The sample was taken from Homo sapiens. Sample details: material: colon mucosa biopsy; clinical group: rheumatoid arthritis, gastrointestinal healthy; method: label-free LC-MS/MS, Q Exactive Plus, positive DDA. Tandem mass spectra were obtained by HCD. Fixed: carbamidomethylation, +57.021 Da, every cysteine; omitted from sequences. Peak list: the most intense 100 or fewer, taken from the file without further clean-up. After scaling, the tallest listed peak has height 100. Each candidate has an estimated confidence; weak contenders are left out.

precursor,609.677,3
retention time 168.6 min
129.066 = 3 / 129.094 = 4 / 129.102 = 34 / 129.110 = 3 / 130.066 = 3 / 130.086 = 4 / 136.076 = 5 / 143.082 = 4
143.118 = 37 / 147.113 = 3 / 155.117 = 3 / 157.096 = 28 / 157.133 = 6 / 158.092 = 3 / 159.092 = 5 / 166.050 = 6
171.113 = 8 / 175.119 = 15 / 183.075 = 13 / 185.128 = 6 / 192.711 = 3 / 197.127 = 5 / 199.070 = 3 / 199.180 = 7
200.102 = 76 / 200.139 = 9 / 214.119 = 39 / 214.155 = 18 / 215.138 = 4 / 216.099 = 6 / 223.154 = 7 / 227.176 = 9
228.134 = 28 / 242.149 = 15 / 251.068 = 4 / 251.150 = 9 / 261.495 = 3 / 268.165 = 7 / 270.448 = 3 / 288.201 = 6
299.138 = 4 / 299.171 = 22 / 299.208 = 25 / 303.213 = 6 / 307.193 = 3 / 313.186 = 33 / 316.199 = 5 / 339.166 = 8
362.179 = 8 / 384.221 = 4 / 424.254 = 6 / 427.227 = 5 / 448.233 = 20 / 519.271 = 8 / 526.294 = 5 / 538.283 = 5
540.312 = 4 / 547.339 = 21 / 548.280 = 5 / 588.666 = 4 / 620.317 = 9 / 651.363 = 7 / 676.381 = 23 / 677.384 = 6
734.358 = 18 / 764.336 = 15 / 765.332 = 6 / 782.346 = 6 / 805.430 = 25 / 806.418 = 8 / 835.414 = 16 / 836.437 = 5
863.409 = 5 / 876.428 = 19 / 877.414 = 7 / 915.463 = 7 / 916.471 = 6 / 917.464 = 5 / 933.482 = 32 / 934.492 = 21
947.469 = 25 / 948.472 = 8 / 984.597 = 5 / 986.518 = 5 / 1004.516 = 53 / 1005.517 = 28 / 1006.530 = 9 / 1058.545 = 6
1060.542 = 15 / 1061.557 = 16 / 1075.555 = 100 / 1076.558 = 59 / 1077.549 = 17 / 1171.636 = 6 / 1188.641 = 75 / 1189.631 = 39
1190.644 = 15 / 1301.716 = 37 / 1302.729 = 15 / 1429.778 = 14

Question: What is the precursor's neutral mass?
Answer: (m/z − 1.00728) × 3 = 1826.009 Da.

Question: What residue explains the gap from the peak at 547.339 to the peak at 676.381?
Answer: A residue mass of 129.043, that of glutamate (E), matches the observed gap of 129.042.

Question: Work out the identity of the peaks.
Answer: 147.113 y1+, 303.213 y2+, 547.339 y4+, 676.381 y5+, 805.430 y6+, 933.482 y7+, 1004.516 y8+, 1075.555 y9+, 538.283 y9++, 1188.641 y10+, 1301.716 y11+, 651.363 y11++, 1429.778 y12+, 157.096 b2+, 214.119 b3+, 526.294 b6+, 130.086 y1-NH3+, 200.139 y3-NH3++, 915.463 y7-H2O+, 986.518 y8-H2O+, 1058.545 y9-NH3+, 129.102 a2+, 143.082 AA internal, 143.118 GI-CO internal, 157.133 IA-CO internal, 171.113 GI internal, 185.128 IA internal, 199.180 II-CO internal, 200.102 AQ internal, 214.155 QI-CO internal, 227.176 II internal, 228.134 GGI internal, 242.149 QI internal, 299.171 GGIA internal, 313.186 IAQ internal, 384.221 IAAQ internal, 677.384 y5+ 13C, 916.471 y7-H2O+ 13C, 934.492 y7+ 13C, 1005.517 y8+ 13C, 1076.558 y9+ 13C, 1302.729 y11+ 13C

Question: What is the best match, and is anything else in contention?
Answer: VGGIAQIIAAQEEMLRK
Match confidence: 99%